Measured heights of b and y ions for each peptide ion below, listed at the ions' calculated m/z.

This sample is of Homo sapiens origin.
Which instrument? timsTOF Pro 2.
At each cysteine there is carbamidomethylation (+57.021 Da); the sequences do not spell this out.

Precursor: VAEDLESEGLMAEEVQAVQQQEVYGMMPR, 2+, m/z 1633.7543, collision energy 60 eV
171.113 13 b2+
415.182 60 b4+
591.274 88 y5+
657.309 13 b6+
744.341 100 b7+
754.337 52 y6+
1043.489 100 b10+
1245.567 64 b12+
1465.693 51 y12+
1536.730 13 y13+

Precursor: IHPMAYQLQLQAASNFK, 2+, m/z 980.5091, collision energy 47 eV
550.281 100 b5+
566.293 29 y5+
637.330 13 y6+
765.389 79 y7+
841.403 49 b7+
878.473 6 y8+
1006.532 53 y9+
1082.545 40 b9+
1465.762 34 b13+

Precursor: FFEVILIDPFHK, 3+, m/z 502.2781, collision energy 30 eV
264.650 51 y4++
284.172 68 y2+
295.144 36 b2+
424.187 100 b3+
431.240 70 y3+
435.248 8 y7++
491.790 41 y8++
523.255 95 b4+
528.293 69 y4+
541.324 43 y9++
636.339 92 b5+
643.320 93 y5+
679.379 20 y11++
749.423 15 b6+
756.404 78 y6+
869.488 96 y7+
982.572 43 y8+
1081.641 44 y9+
1210.683 22 y10+

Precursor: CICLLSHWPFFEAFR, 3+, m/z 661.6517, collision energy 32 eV
274.122 23 b2+
393.224 38 y3+
434.153 36 b3+
522.267 47 y4+
547.237 8 b4+
618.801 28 y9++
660.321 18 b5+
662.317 45 y10++
718.859 26 y11++
747.353 23 b6+
775.401 33 y12++
855.417 100 y13++
884.412 25 b7+
913.457 36 y7+
1236.595 15 y9+

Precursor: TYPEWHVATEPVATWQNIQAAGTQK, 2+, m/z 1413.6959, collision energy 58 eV
816.457 51 y8+
913.420 56 b7+
1058.559 77 y10+
1214.548 100 b10+
1410.669 13 b12+

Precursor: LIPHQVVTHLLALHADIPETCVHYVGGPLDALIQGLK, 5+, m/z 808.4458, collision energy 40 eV
317.218 53 y3+
429.258 37 y8++
445.277 35 y4+
534.327 44 y10++
558.361 21 y5+
562.837 50 y11++
589.346 23 b5+
591.348 15 y12++
671.445 58 y6+
688.414 33 b6+
718.443 40 b13++
742.482 39 y7+
787.482 28 b7+
857.509 100 y8+
880.004 30 b16++
888.530 28 b8+
920.493 24 y17++
936.546 37 b17++
970.593 9 y9+
971.017 32 y18++
1025.589 25 b9+
1035.538 24 y19++
1067.646 48 y10+
1084.064 28 y20++
1124.667 18 y11+
1140.606 30 y21++
1181.689 20 y12+
1229.667 49 b22++
1280.757 26 y13+
1302.168 48 y24++

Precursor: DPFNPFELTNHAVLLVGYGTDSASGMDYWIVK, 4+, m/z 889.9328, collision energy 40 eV
360.155 54 b3+
474.198 55 b4+
545.345 53 y4+
708.408 56 y5+
736.840 71 y13++
741.854 54 b13++
798.396 60 b14++
823.435 40 y6+
846.882 73 y15++
854.938 40 b15++
904.473 55 b16++
932.983 69 b17++
954.475 47 y7+
1011.497 40 y8+
1014.515 100 b18++
1043.026 62 b19++
1098.529 27 y9+
1151.063 44 b21++
1169.566 39 y10+
1256.598 7 y11+
1482.701 44 b13+

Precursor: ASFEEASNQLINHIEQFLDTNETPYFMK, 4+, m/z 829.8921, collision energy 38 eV
306.145 47 b3+
425.222 31 y3+
435.187 28 b4+
515.239 37 y8++
564.230 49 b5+
565.763 30 y9++
588.285 16 y4+
635.267 25 b6+
685.338 100 y5+
722.299 13 b7+
786.385 76 y6+
817.382 24 y13++
836.342 15 b8+
842.402 35 b15++
881.903 13 y14++
906.432 29 b16++
915.428 60 y7+
964.401 13 b9+
979.966 39 b17++
1029.471 66 y8+
1036.508 27 b18++
1063.996 14 y17++
1077.485 7 b10+
1094.021 24 b19++
1120.538 33 y18++
1130.519 7 y9+
1177.080 11 y19++
1190.569 28 b11+
1241.110 20 y20++
1245.546 19 y10+
1266.088 19 b22++
1316.612 30 b23++
1358.630 20 y11+
1506.208 3 y25++

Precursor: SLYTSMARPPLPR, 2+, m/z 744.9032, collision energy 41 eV
272.172 67 y2+
364.187 53 b3+
465.234 58 b4+
579.361 100 y5+
910.445 64 b8+
937.540 48 y8+
1007.498 40 b9+
1024.572 42 y9+
1217.635 28 b11+
1288.683 28 y11+
1314.688 27 b12+

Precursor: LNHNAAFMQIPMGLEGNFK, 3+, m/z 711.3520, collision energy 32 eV
365.193 24 b3+
450.213 10 b8++
465.246 47 y4+
479.236 18 b4+
496.747 55 y9++
514.243 69 b9++
550.273 42 b5+
553.289 41 y10++
570.785 31 b10++
594.288 28 y5+
621.310 18 b6+
707.372 27 y6+
713.342 29 b13++
764.394 25 y7+
768.379 45 b7+
895.434 34 y8+
899.419 9 b8+
992.487 100 y9+
993.472 39 b18++
1027.478 42 b9+
1105.571 25 y10+
1140.562 37 b10+
1233.630 25 y11+

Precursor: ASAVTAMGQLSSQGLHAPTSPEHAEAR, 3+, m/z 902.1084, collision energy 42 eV
430.230 97 b5+
501.267 76 b6+
689.329 55 b8+
712.337 77 y6+
844.411 95 y16++
887.927 100 y17++
896.422 78 y8+
930.471 38 b10+
1037.009 78 y20++
1094.522 95 y10+
1102.529 91 y21++
1104.535 43 b12+
1138.048 87 y22++
1188.572 93 y23++
1317.141 10 y26++
1415.703 10 y13+

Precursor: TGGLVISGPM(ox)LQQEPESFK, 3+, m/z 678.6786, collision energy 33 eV
294.181 42 y2+
428.250 30 b5+
541.334 42 b6+
685.388 21 b8+
747.351 100 y13++
782.441 38 b9+
803.893 77 y14++
992.468 35 y8+
1105.552 15 y9+
1406.662 8 y12+

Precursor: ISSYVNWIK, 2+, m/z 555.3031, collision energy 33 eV
260.197 30 y2+
446.276 19 y3+
550.287 19 b5+
560.319 70 y4+
659.388 40 y5+
822.451 23 y6+
850.409 8 b7+
909.483 77 y7+
996.515 100 y8+